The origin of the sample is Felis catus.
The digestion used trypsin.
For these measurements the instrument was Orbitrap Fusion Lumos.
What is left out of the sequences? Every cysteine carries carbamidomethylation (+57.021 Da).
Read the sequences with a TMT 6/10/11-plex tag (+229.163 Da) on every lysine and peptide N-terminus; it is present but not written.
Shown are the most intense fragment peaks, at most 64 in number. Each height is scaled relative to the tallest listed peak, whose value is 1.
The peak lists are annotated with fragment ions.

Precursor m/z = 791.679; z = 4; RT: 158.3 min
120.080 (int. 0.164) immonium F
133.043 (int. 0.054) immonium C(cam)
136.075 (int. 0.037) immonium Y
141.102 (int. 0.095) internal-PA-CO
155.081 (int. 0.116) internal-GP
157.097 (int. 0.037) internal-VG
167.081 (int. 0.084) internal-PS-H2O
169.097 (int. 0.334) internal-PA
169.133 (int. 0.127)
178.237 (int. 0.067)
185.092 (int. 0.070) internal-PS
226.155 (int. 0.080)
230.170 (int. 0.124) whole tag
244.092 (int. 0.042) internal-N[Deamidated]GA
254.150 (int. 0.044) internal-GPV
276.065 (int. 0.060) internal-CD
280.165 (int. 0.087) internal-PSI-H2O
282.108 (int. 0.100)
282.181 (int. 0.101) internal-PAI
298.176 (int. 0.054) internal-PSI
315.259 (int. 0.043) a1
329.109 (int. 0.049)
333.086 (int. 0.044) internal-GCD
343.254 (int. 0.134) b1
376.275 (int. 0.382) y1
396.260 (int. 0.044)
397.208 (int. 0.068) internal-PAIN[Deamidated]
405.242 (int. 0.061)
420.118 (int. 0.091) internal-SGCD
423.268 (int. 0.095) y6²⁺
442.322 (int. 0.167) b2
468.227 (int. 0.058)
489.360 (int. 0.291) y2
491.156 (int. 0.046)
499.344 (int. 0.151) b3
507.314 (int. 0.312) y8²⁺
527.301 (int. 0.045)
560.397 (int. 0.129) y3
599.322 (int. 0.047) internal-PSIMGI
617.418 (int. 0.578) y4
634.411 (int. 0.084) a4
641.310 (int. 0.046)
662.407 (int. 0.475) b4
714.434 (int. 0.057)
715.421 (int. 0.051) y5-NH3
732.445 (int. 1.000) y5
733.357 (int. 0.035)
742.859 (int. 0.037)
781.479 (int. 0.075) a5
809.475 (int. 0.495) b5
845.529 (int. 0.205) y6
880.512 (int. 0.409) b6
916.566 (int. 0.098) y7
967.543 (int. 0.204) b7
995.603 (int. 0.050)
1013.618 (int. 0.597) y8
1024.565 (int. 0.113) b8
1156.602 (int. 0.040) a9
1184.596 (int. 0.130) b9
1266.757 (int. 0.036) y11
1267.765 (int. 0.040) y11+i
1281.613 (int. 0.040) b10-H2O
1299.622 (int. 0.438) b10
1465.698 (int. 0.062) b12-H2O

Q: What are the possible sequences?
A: IVGYFASGCDPSIMGIGPVPAIN[Deamidated]GALK [99%]

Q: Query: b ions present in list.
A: b1, b2, b3, b4, b5, b6, b7, b8, b9 and b10.